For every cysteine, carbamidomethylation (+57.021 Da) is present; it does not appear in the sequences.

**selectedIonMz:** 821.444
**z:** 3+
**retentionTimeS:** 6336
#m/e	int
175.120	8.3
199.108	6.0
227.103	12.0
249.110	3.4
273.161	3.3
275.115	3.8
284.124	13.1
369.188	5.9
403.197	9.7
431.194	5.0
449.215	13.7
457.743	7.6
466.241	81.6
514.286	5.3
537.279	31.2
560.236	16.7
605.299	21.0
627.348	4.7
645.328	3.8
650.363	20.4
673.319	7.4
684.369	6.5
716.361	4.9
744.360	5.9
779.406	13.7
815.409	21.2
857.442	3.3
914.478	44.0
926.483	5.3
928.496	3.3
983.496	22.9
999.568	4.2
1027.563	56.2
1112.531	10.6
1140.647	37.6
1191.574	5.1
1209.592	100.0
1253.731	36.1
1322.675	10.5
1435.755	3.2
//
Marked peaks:
ion	m/z
y1	175.120
b4-NH3²⁺	199.108
internal PE	227.103
b3-NH3	284.124
y3	369.188
internal PEGF	431.194
y4-NH3	449.215
b9²⁺	457.743
y4	466.241
b10²⁺	514.286
y5	537.279
internal PEGFE	560.236
y11²⁺	605.299
b6	627.348
y6	650.363
internal PEGFEL	673.319
b7	684.369
y7	779.406
b8	815.409
b9	914.478
y8	926.483
y9	983.496
a10	999.568
b10	1027.563
y10	1112.531
b11	1140.647
y11-H2O	1191.574
y11	1209.592
b12	1253.731
y12	1322.675
y13	1435.755
Best match: KGDLNVGMVLILPEGFELAPPD(-h2o)R - 85% / another sequence or form - 15%
Calculated monoisotopic mass: 2461.3039 Da
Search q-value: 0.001
Source protein: Cytochrome f (petA, P23577)
Protein positions: 97-119
Precursor neutral mass: 2461.310 Da

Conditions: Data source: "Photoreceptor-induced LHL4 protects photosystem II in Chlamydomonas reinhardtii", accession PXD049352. The biological material was derived from Chlamydomonas reinhardtii. The proteins underwent trypsin digestion. The instrument in this experiment was Orbitrap Exploris 480.